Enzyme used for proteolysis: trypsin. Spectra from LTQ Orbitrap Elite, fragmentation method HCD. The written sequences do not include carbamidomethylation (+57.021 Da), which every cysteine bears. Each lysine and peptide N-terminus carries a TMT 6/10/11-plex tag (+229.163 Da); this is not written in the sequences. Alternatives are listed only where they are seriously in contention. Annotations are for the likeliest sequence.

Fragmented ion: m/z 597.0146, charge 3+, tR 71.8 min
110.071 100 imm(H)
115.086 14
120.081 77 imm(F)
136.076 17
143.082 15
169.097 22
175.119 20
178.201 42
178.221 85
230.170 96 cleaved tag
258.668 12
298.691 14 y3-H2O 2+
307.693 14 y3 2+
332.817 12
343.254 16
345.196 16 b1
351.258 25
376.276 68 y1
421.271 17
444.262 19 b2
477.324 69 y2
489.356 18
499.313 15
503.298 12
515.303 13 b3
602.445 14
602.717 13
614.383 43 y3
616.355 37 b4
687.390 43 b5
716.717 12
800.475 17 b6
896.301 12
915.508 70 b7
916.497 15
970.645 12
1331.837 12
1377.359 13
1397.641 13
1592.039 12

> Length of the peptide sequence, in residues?
Residue count: 12.

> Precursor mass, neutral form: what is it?
The calculation (m/z − 1.00728) × 3 returns 1788.022 Da.

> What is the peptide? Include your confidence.
DVATALDFLHTK
Conf.: secure

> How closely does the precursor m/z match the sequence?
Theoretical m/z 597.0135; mass error +1.8 ppm.

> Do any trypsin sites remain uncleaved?
The peptide contains none.

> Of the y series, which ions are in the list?
y1, y2 and y3.